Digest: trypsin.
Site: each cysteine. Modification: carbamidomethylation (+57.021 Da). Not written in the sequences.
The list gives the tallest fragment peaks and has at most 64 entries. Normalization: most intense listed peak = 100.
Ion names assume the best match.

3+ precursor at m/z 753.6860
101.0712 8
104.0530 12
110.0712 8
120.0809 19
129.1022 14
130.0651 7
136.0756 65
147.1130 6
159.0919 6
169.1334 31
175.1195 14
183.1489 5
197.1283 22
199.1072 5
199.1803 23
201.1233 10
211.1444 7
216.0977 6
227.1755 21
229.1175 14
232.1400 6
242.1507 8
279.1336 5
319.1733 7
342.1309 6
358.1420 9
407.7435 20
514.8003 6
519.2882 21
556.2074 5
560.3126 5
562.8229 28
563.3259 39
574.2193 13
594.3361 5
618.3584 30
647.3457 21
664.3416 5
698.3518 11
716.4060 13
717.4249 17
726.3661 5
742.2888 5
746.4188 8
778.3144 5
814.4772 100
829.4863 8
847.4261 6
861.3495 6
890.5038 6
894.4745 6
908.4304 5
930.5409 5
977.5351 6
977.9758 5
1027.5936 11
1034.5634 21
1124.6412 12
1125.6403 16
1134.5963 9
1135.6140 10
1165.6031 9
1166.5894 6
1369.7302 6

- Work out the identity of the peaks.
  * 175.1195 = y1 +R
* 232.1400 = y2 +G
* 319.1733 = y3 +S
* 519.2882 = y5 +TV
* 618.3584 = y6 +V
* 717.4249 = y7 +V
* 814.4772 = y8 +P
* 407.7435 = y8++
* 977.5351 = y9 +Y
* 1034.5634 = y10 +G
* 1165.6031 = y11 +M
* 229.1175 = b2 +EV
* 778.3144 = b6
* 358.1420 = b3-H2O
* 574.2193 = b5-H2O
* 861.3495 = b7-H2O
* 201.1233 = a2
* 169.1334 = PV-CO internal
* 197.1283 = PV internal
* 216.0977 = SQ internal
* 101.0712 = immonium Q
* 104.0530 = immonium M
* 136.0756 = immonium Y
* 159.0919 = immonium W

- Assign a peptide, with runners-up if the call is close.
  EVM[Oxidation]DTWTSQMGYPVVTVSGR (99%)

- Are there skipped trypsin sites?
  The peptide contains none.

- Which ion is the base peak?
  At m/z 814.4772: y8, corresponding to the last 8 residues (PVVTVSGR), charge 1+.

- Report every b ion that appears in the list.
  b2 and b6.